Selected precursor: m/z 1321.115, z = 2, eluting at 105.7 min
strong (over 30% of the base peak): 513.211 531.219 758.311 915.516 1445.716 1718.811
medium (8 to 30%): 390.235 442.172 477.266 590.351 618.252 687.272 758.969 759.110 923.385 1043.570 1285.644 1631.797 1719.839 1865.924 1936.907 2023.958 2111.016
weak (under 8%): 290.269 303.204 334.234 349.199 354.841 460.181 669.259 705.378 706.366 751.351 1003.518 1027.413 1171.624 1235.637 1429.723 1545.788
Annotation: 303.204 y3 +GVK; 390.235 y4 +S; 477.266 y5 +S; 590.351 y6 +L; 705.378 y7 +D; 915.516 y9 +PL; 1043.570 y10 +Q; 1171.624 y11 +Q; 1445.716 y13 +C(cam)N; 1631.797 y15 +SV; 1718.811 y16 +S; 1865.924 y17 +F; 1936.907 y18 +A; 2023.958 y19 +S; 2111.016 y20 +S; 460.181 b3 +(carb)-EWT; 531.219 b4 +A; 618.252 b5 +S; 923.385 b8 +SAF; 442.172 b3-H2O; 513.211 b4-H2O; 687.272 b6-H2O; 758.311 b7-H2O
Possible sequences: {"(carb)-EWTASSAFSSVC(cam)NQQPLDLSSGVK": 0.99}
Elemental formula: C112H173N31O41S; Calculated mass: 2640.2126 Da; Bonds covered: 16 of 23; Observed mass: 2640.215 Da; Order not fixed by the main ion series: E1-T3, S10-V11, C12-N13, P16-L17, G22-K24

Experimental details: The sample is from Homo sapiens. Recorded for this sample: strain: U2OS; treatment: hydroxyurea; time: 24 h; extract: His10-SUMO-2 conjugate purification (denaturing). For digestion, trypsin was used. Tandem mass spectra were obtained by HCD.